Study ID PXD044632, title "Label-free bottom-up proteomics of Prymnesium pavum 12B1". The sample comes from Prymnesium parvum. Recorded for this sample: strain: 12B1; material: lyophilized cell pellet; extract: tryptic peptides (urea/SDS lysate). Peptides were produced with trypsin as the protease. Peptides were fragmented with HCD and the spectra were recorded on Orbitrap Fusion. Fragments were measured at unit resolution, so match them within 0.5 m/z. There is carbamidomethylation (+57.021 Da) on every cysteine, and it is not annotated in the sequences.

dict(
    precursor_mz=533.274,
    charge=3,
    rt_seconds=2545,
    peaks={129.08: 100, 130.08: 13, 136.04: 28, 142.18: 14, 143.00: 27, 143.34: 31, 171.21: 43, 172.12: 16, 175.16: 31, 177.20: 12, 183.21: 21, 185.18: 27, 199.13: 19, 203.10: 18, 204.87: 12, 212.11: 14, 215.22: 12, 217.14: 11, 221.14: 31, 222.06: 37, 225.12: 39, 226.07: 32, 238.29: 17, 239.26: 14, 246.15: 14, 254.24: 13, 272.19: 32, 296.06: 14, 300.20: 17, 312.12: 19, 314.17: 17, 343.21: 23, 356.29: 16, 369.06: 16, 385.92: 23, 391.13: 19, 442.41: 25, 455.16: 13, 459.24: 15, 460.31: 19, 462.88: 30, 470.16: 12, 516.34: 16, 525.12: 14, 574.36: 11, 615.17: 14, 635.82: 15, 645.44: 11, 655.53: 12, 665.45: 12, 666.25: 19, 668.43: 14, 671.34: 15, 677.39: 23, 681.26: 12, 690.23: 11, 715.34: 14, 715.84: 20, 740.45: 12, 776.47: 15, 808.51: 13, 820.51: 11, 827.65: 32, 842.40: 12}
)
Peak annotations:
ion	m/z
y1	175.16
y2	272.19
y3	343.21
y7	827.65
y13^2+	671.34
b9	842.40
Best match: QEGAASARARQEAPR, probable, 90%
Mods: none | Molecular formula: C63H108N26O23 | Calculated monoisotopic mass: 1596.8081 Da | Precursor neutral mass: 1596.800 Da | Order taken from the database: Q1-E2, G3-R8, R10-E12